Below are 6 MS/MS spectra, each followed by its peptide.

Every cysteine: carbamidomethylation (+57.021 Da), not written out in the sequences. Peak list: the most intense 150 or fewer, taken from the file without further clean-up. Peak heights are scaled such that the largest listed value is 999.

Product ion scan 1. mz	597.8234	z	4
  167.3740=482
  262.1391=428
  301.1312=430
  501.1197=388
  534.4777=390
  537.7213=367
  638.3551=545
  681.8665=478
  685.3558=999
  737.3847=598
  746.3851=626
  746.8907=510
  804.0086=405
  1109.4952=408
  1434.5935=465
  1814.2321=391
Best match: VLRAAEQAHLWSELVFLYDK - 0.90
Molecular formula: C112H170N28O30
Protein's organism: Trichoplusia ni
Observed mass: 2387.264 Da
Residues whose order the peaks leave open: V1-W11, L14-V15, F16-Y18, D19-K20
Peak annotations:
262.1391 → y2
638.3551 → b11^2
681.8665 → b12^2
685.3558 → y5
737.3847 → b13-18^2
746.3851 → b13^2
746.8907 → b13^2+i

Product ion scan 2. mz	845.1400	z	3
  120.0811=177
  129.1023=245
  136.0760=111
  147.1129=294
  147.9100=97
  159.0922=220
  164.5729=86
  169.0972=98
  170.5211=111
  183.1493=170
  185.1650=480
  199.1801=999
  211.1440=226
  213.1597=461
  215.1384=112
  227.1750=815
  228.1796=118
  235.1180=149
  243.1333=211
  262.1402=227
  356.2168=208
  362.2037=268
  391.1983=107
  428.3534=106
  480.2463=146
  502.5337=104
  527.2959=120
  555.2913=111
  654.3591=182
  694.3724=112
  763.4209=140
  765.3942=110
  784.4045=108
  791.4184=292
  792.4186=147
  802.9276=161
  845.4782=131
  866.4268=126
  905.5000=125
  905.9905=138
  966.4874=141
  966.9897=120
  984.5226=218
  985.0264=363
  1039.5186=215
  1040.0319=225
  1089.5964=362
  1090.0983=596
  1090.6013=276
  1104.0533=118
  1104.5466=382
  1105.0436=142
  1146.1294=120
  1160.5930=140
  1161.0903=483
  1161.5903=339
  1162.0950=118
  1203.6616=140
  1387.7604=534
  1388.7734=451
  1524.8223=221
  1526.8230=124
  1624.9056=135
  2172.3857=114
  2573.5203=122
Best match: ILEPLSAWVHPSSVILTDLTVDK - 0.90
Molecular formula: C117H189N27O35
Protein's organism: Trichoplusia ni
Observed mass: 2532.398 Da
Residues whose order the peaks leave open: P4-L5, S6-A7, W8-V9, P11-S12, S13-L16, T17-V21
Peak annotations:
129.1023 → y1-18
147.1129 → y1
159.0922 → W immonium
199.1801 → a2
227.1750 → b2
228.1796 → b2+i
262.1402 → y2
356.2168 → b3
555.2913 → PLSAW internal
654.3591 → PLSAWV internal
694.3724 → y13^2
791.4184 → y7
792.4186 → y7+i
905.5000 → y16^2
984.5226 → y18^2
985.0264 → y18^2+i
1089.5964 → y20^2
1090.0983 → y20^2+i
1090.6013 → y20^2+2i
1203.6616 → y11
1387.7604 → y13
1388.7734 → y13+i
1524.8223 → y14

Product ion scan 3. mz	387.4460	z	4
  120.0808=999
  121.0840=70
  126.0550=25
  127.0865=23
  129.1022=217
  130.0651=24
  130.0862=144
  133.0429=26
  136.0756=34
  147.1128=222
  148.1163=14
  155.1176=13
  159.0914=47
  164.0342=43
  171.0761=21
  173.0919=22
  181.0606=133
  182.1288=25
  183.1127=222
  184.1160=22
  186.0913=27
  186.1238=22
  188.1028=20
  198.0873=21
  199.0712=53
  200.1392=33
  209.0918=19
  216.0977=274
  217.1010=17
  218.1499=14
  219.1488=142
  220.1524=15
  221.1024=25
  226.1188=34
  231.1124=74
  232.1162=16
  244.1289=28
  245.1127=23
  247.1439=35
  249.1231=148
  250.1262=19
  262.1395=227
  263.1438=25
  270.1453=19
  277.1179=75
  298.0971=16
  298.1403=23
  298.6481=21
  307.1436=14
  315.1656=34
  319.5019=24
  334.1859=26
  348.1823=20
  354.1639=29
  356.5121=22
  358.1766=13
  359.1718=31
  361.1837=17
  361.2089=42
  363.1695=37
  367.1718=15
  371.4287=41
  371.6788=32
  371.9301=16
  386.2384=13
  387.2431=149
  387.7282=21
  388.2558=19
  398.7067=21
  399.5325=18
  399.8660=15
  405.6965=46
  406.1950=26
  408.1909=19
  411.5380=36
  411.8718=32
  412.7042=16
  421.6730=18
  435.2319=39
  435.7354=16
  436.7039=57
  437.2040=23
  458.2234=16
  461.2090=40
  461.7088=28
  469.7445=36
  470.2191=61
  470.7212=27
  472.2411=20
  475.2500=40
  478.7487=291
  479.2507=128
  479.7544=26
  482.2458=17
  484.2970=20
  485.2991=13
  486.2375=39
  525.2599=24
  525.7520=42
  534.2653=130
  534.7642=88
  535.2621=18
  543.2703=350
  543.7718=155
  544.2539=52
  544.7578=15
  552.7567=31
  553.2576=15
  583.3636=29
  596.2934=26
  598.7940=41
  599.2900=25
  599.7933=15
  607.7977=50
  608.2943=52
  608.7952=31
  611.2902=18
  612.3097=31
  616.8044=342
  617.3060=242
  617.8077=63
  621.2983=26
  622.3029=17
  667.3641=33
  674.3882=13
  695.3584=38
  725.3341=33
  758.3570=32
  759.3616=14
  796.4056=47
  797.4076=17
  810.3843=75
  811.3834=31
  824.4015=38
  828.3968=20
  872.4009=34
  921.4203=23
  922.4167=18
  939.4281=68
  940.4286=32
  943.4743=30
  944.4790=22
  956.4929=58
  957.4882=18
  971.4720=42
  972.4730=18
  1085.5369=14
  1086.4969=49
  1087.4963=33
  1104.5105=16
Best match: SQVFESTRHNVDK - 0.99
Molecular formula: C65H103N21O23
Protein's organism: Trichoplusia ni
Observed mass: 1545.755 Da
Residues whose order the peaks leave open: S1-Q2, T7-R8
Peak annotations:
120.0808 → F immonium
121.0840 → F immonium+i
129.1022 → y1-18
130.0862 → y1-17
147.1128 → y1
148.1163 → y1+i
188.1028 → a2
198.0873 → b2-18
199.0712 → b2-17
216.0977 → b2
217.1010 → b2+i
219.1488 → VF-28 internal
220.1524 → VF-28 internal+i
244.1289 → y2-18
245.1127 → y2-17
247.1439 → VF internal
249.1231 → FE-28 internal
250.1262 → FE-28 internal+i
262.1395 → y2
263.1438 → y2+i
277.1179 → FE internal
298.1403 → b3-17
315.1656 → b3
319.5019 → y8^3
358.1766 → b9^3
361.2089 → y3
411.5380 → y10^3
411.8718 → y10^3+i
435.2319 → y7^2
435.7354 → y7^2+i
458.2234 → y4-17
469.7445 → y8-18^2
475.2500 → y4
478.7487 → y8^2
479.2507 → y8^2+i
479.7544 → y8^2+2i
482.2458 → STRH internal
534.2653 → y9-18^2
534.7642 → y9-18^2+i
535.2621 → y9-18^2+2i
543.2703 → y9^2
543.7718 → y9^2+i
607.7977 → y10-18^2
608.2943 → y10-17^2
608.7952 → y10-17^2+i
612.3097 → y5
616.8044 → y10^2
617.3060 → y10^2+i
617.8077 → y10^2+2i
956.4929 → y8
957.4882 → y8+i
1085.5369 → y9

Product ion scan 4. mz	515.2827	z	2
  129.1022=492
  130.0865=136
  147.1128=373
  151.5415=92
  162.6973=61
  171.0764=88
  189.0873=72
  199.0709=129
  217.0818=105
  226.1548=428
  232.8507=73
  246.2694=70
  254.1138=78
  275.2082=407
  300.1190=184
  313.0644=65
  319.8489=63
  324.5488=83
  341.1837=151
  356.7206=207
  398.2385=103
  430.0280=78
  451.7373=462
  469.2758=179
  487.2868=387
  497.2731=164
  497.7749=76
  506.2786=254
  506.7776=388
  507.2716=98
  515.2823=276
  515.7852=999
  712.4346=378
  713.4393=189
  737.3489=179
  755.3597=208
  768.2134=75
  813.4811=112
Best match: ESTPKPDKK - 0.99
Molecular formula: C44H76N12O16
Protein's organism: Trichoplusia ni
Observed mass: 1028.551 Da
Residues whose order the peaks leave open: E1-S2, P4-K5, P6-D7
Peak annotations:
129.1022 → y1-18
130.0865 → y1-17
147.1128 → y1
189.0873 → a2
199.0709 → b2-18
217.0818 → b2
226.1548 → PK internal
275.2082 → y2
300.1190 → b3-18
341.1837 → KPD internal
356.7206 → y6^2
398.2385 → y7-18^2
469.2758 → y4-18
487.2868 → y4
506.2786 → prec-18^2
515.2823 → prec^2
712.4346 → y6
713.4393 → y6+i
737.3489 → b7-18
755.3597 → b7
813.4811 → y7

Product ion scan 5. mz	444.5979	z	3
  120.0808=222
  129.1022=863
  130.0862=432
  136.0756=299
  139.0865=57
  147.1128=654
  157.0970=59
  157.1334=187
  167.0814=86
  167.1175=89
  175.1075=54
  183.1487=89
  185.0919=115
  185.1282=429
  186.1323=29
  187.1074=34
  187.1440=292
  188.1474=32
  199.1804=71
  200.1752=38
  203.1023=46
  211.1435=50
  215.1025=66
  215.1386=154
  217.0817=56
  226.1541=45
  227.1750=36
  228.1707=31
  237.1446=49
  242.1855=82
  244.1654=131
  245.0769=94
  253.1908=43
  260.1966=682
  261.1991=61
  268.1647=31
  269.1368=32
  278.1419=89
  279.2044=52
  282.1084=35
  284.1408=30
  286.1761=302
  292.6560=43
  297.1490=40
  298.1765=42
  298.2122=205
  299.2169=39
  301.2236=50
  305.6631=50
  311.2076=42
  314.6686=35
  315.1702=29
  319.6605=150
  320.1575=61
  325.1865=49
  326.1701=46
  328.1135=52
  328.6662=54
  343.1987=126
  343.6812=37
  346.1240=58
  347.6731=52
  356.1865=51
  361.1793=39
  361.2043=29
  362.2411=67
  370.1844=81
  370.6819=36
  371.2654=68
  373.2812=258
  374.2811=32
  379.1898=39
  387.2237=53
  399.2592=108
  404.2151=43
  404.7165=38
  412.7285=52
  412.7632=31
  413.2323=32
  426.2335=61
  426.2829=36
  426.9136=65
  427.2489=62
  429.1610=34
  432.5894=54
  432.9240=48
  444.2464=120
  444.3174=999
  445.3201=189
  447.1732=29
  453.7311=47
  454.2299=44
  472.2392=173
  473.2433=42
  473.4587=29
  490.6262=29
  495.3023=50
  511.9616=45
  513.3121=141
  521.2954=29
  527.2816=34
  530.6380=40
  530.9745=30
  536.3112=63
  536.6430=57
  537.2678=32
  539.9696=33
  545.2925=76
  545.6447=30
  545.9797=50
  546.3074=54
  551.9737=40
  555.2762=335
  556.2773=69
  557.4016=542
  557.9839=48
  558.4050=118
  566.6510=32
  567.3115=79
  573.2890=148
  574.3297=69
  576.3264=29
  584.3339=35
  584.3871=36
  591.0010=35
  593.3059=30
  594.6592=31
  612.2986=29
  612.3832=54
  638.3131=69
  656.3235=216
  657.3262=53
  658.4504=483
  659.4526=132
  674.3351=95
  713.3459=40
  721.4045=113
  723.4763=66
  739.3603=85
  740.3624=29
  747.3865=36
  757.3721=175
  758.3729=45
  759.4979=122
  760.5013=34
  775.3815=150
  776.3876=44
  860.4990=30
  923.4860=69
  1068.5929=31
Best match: KVDETTTLAILK - 0.99
Molecular formula: C59H106N14O20
Protein's organism: Trichoplusia ni
Observed mass: 1330.772 Da
Residues whose order the peaks leave open: K1-V2, L8-A9
Peak annotations:
129.1022 → y1-18
130.0862 → y1-17
147.1128 → y1
157.1334 → LA-28 internal
175.1075 → TT-28 internal
185.0919 → TT-18 internal
185.1282 → LA internal
186.1323 → LA internal+i
187.1074 → VD-28 internal
187.1440 → y3^2
199.1804 → IL-28 internal
200.1752 → a2
203.1023 → TT internal
211.1435 → b2-17
215.1025 → VD internal
215.1386 → TL internal
217.0817 → DE-28 internal
227.1750 → IL internal
228.1707 → b2
242.1855 → y2-18
245.0769 → DE internal
260.1966 → y2
261.1991 → y2+i
268.1647 → TLA-18 internal
278.1419 → b5-18^2
279.2044 → y5^2
286.1761 → TLA internal
298.2122 → LAI internal
299.2169 → LAI internal+i
325.1865 → b3-18
326.1701 → b3-17
328.1135 → DET-18 internal
328.6662 → b6-18^2
343.1987 → b3
346.1240 → DET internal
373.2812 → y3
374.2811 → y3+i
379.1898 → b7-18^2
387.2237 → TTLA internal
399.2592 → TLAI internal
444.2464 → a4
447.1732 → DETT internal
472.2392 → b4
473.2433 → b4+i
495.3023 → y9^2
545.2925 → a5
555.2762 → b5-18
556.2773 → b5-18+i
557.4016 → y5
558.4050 → y5+i
573.2890 → b5
584.3339 → b11-18^2
656.3235 → b6-18
657.3262 → b6-18+i
658.4504 → y6
659.4526 → y6+i
674.3351 → b6
747.3865 → a7
757.3721 → b7-18
758.3729 → b7-18+i
759.4979 → y7
760.5013 → y7+i
775.3815 → b7
776.3876 → b7+i

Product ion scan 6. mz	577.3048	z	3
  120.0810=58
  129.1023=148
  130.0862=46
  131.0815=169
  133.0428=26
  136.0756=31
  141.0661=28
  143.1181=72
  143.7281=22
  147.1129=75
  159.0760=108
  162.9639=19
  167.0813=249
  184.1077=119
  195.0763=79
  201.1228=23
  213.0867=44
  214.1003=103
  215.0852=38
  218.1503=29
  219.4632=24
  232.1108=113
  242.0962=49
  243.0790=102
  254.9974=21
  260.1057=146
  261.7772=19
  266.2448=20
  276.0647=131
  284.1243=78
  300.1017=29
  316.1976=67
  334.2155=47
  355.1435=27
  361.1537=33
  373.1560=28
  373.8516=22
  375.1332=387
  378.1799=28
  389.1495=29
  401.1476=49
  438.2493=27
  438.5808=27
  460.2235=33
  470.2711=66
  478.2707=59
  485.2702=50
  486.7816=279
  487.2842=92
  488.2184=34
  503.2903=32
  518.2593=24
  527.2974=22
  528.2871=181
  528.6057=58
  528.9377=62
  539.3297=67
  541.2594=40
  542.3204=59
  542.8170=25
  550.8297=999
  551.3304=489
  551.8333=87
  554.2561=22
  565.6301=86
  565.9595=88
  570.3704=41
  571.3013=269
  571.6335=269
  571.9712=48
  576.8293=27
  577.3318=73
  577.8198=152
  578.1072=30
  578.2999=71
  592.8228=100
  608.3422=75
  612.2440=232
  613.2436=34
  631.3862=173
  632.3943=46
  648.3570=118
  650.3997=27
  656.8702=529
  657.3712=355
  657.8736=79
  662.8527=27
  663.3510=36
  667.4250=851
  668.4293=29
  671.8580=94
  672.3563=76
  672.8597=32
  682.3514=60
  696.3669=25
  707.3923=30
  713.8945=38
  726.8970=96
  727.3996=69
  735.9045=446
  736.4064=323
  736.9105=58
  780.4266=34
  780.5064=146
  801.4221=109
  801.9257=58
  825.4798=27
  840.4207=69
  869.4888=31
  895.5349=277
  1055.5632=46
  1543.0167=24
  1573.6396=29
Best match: QMGTPDVRVDTRLNK - 0.99
Molecular formula: C71H124N24O24S
Protein's organism: Trichoplusia ni
Observed mass: 1728.893 Da
Residues whose order the peaks leave open: V7-D10, T11-L13
Peak annotations:
129.1023 → y1-18
130.0862 → y1-17
131.0815 → y2^2
141.0661 → GT-18 internal
147.1129 → y1
159.0760 → GT internal
213.0867 → PD internal
232.1108 → a2
242.0962 → b2-18
243.0790 → b2-17
260.1057 → b2
300.1017 → b3-17
316.1976 → y5^2
401.1476 → b4-17
470.2711 → DVRV internal
541.2594 → b10-18^2
542.3204 → y9-17^2
542.8170 → y9-17^2+i
550.8297 → y9^2
551.3304 → y9^2+i
551.8333 → y9^2+2i
571.3013 → prec-18^3
571.6335 → prec-18^3+i
571.9712 → prec-18^3+2i
608.3422 → y10^2
612.2440 → b6-18
613.2436 → b6-18+i
631.3862 → y5
632.3943 → y5+i
648.3570 → y11-17^2
656.8702 → y11^2
657.3712 → y11^2+i
657.8736 → y11^2+2i
682.3514 → PDVRVD internal
707.3923 → y12^2
726.8970 → y13-18^2
727.3996 → y13-18^2+i
735.9045 → y13^2
736.4064 → y13^2+i
736.9105 → y13^2+2i
801.4221 → y14^2
801.9257 → y14^2+i

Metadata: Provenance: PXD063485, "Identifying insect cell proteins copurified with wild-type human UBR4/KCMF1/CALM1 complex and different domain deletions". The sample was prepared from Trichoplusia ni. Recorded for this sample: strain: High Five cells; material: purified recombinant human UBR4/KCMF1/CALM1 complex with copurified insect proteins; extract: HisTrap affinity and size-exclusion purification. The proteins had been digested by trypsin. Instrument: Orbitrap Exploris 480; fragmentation: HCD.